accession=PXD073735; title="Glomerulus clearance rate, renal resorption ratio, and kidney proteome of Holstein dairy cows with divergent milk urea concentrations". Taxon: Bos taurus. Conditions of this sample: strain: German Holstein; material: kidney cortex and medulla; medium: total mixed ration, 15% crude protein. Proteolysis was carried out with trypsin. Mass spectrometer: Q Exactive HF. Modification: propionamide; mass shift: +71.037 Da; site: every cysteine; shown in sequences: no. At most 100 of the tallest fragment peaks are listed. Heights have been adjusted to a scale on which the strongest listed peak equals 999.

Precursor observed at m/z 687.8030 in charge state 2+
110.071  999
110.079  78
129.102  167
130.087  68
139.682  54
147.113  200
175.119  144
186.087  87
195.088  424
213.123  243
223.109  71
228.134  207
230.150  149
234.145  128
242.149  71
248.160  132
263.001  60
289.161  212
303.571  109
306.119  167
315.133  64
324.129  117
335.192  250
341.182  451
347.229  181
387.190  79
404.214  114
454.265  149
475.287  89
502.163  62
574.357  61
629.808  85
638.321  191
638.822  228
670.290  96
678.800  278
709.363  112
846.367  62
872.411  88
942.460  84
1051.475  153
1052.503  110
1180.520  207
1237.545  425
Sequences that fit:
1. HGESTW[Dioxidation]NLENR [85%]
Modified residues: dioxidation on W6; Chemical formula: C56H83N19O22; Mass error: -3.3 ppm; Explained intensity: 45%; Bond coverage: 5 of 10; Precursor neutral mass: 1373.591 Da
Peak annotations:
imm H	110.071
y10	1237.545
b2	195.088
parent-H2O++	678.800
y2	289.161
int NL	228.134
y9	1180.520
b3-H2O	306.119
y8	1051.475
y1	175.119
b3	324.129
y6-NH3	846.367